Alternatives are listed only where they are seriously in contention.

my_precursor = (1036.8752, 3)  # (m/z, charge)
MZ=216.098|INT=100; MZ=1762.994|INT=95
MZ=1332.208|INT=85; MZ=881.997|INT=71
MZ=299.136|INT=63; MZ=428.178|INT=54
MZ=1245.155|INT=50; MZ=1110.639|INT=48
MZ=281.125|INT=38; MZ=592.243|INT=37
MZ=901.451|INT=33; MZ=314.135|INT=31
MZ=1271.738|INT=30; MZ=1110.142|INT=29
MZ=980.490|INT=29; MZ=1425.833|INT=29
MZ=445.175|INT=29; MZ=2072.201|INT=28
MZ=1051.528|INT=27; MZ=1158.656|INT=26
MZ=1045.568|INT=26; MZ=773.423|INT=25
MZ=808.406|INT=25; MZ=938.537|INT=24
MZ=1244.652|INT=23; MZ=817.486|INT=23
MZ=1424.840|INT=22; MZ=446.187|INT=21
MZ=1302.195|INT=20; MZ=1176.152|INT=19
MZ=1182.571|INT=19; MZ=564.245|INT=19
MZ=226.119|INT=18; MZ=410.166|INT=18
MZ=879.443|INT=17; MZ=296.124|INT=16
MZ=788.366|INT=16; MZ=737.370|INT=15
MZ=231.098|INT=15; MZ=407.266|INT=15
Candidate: NTTEPSEMFPVLPGSHLLLNNPALEFIK
Conf.: probable, 90%
Mods: none | Chemical formula: C142H222N34O42S | Calculated mass: 3107.6002 Da | Mass error: +1.2 ppm | Explained intensity: 65% | Neutral mass: 3107.604 Da
Identified fragments: 216.098 [b2]; 231.098 [int. TE]; 296.124 [int. EPS-H2O]; 299.136 [b3-H2O]; 314.135 [int. EPS]; 407.266 [y3]; 428.178 [b4-H2O]; 445.175 [int. PSEM]; 446.187 [b4]; 592.243 [int. PSEMF]; 817.486 [y7]; 881.997 [y16^2+]; 938.537 [y17^2+]; 1045.568 [y9]; 1110.142 [y20^2+]; 1110.639 [y20^2+ M+1]; 1158.656 [y10]; 1271.738 [y11]; 1332.208 [y24^2+]; 1762.994 [y16]; 2072.201 [y19]
Likely also present: DIKEKLCYVALDFEQEMATAASSSSLEK (3+), giving 737.370 [y7]; 808.406 [y8]; 879.443 [y9]; 980.490 [y10]; 1051.528 [y11]; 1182.571 [y12]

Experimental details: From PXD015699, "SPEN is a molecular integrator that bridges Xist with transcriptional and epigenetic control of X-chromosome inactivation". Sample: Mus musculus. Sample conditions: material: nuclear extract; extract: GFP-trap immunoprecipitate. The proteins had been digested by trypsin. Acquired on Q Exactive HF-X with HCD.